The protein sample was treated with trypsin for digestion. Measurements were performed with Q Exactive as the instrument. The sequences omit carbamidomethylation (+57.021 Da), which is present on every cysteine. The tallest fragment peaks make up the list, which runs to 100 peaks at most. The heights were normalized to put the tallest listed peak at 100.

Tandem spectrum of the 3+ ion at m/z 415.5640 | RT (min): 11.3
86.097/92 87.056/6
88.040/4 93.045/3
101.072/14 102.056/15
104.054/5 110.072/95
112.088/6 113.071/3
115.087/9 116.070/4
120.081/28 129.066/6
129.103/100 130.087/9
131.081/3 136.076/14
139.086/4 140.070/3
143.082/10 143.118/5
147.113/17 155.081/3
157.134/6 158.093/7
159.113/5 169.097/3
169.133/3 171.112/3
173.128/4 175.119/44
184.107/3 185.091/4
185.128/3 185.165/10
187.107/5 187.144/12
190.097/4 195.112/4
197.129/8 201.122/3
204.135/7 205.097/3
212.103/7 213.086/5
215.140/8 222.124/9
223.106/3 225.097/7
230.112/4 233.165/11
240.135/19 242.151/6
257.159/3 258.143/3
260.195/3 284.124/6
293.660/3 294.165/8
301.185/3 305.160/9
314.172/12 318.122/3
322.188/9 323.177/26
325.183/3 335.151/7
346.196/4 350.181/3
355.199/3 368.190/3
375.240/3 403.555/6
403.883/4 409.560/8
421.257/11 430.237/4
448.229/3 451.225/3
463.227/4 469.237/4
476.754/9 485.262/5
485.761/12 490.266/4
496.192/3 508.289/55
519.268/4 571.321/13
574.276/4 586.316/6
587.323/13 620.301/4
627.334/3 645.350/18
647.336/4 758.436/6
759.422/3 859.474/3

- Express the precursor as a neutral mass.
  Subtract 1.00728 from the m/z and multiply the result by 3: 1243.670 Da.

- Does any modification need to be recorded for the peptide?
  Nope.

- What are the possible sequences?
  1. EKQTIHSVFR, 99%

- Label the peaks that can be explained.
  86.097: imm L/I | 101.072: imm Q | 102.056: a1 | 110.072: imm H | 112.088: imm R-NH3 | 120.081: imm F | 158.093: y1-NH3 | 159.113: int SV-CO | 169.097: int SV-H2O | 175.119: y1 | 185.091: b3-NH3^2 | 187.107: int SV | 187.144: int TI-CO | 197.129: int TI-H2O | 212.103: int QT-H2O | 215.140: int TI | 225.097: int HS | 230.112: int QT | 240.135: b2-H2O | 257.159: int KQ | 258.143: b2 | 305.160: y2-NH3 | 314.172: y5-H2O^2 | 322.188: y2 | 323.177: y5^2 | 368.190: b3-H2O | 409.560: prec-H2O^3 | 421.257: y3 | 430.237: y7^2 | 469.237: b4-H2O | 485.262: y8-H2O^2 | 485.761: y8-NH3^2 | 508.289: y4 | 627.334: y5-H2O | 645.350: y5 | 758.436: y6 | 859.474: y7

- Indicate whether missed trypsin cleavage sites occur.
  1 missed: after K2.

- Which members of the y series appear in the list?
  y1, y2, y3, y4, y5, y6 and y7.

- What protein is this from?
  ATP-binding cassette sub-family D member 3 (Abcd3, P55096), residues 288 to 297.

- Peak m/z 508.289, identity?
  At m/z 508.289 the ion is y4, which denotes the last 4 residues (SVFR), charge 1+.